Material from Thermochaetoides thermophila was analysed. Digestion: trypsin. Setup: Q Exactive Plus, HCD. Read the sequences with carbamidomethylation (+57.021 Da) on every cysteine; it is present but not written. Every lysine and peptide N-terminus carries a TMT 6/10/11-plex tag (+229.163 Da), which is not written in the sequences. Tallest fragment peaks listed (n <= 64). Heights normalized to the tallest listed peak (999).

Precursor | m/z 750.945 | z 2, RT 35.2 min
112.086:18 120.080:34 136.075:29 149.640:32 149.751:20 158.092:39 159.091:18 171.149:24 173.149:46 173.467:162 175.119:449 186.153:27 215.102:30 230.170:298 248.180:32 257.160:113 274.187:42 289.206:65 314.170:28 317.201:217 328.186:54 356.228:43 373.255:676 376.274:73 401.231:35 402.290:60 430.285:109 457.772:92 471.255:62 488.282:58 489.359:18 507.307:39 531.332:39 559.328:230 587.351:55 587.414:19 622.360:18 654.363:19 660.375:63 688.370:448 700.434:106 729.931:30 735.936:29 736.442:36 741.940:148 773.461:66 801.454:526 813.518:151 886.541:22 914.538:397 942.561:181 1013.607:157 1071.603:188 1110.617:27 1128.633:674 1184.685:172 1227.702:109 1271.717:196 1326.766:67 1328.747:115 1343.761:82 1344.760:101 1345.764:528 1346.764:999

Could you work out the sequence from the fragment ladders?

Precursor (2+) at m/z 750.945: neutral mass 1499.875 Da.

y ions, from the C-terminus, starting at water plus a proton (19.018):
y1 175.119: +156.101 = R
y2 274.187: +99.068 = V
y3 373.255: +99.068 = V
y4 488.282: +115.027 = D
y5 587.351: +99.069 = V
y6 700.434: +113.083 = L/I
y7 813.518: +113.084 = L/I
y8 942.561: +129.043 = E
y9 1071.603: +129.042 = E
y10 1184.685: +113.082 = L/I
From the final y ion to the full peptide (MH+): 316.20 = S with the terminal +229.16

The b ions, taken from the N-terminus, build up from a proton (1.007):
b1 317.201: +316.194 = S with the terminal +229.16
b2 430.285: +113.084 = L/I
b3 559.328: +129.043 = E
b4 688.370: +129.042 = E
b5 801.454: +113.084 = L/I
b6 914.538: +113.084 = L/I
b7 1013.607: +99.069 = V
b8 1128.633: +115.026 = D
b9 1227.702: +99.069 = V
b10 1326.766: +99.064 = V
Going from the last b ion to the whole peptide (MH+ minus water): 156.11 = R

Match: SLEEILVDVVR, calculated mass 1499.876 Da. The steps do not tell L from I, so the letters chosen there are not shown by the ladders.

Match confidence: almost certain
Annotated peaks: imm. R-NH3 at 112.086 | y1-NH3 at 158.092 | y1 at 175.119 | int. VD at 215.102 | intact tag at 230.170 | y2-NH3 at 257.160 | y2 at 274.187 | a1 at 289.206 | int. VDV at 314.170 | b1 at 317.201 | int. LVD at 328.186 | y3-NH3 at 356.228 | y3 at 373.255 | a2 at 402.290 | b2 at 430.285 | y4-NH3 at 471.255 | y4 at 488.282 | a3 at 531.332 | b3 at 559.328 | y5 at 587.351 | a4 at 660.375 | b4 at 688.370 | y6 at 700.434 | prec-H2O 2+ at 741.940 | a5 at 773.461 | b5 at 801.454 | y7 at 813.518 | a6 at 886.541 | b6 at 914.538 | y8 at 942.561 | b7 at 1013.607 | y9 at 1071.603 | b8-H2O at 1110.617 | b8 at 1128.633 | y10 at 1184.685 | b9 at 1227.702 | b10 at 1326.766